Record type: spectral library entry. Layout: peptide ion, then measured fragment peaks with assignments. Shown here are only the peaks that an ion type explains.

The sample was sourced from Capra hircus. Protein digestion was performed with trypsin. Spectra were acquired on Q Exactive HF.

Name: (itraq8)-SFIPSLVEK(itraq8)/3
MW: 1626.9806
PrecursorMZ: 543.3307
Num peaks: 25
102.055 3 immonium E
157.098 18 internal-PS-CO
167.082 37 internal-PS-H2O
185.092 25 internal-PS
201.124 10 internal-SL
229.118 5 internal-VE
305.209 14 whole tag
392.240 48 b1
451.313 40 y1
511.314 33 a2
521.298 38 b2-H2O
539.309 100 b2
562.346 15 y2-H2O
580.357 49 y2
624.397 23 a3
652.393 79 b3
679.427 20 y3
792.510 7 y4
818.466 22 b5-H2O
836.474 23 b5
879.548 6 y5
921.561 3 a6
931.538 3 b6-H2O
949.557 3 b6
976.588 3 y6
Match probability: 99%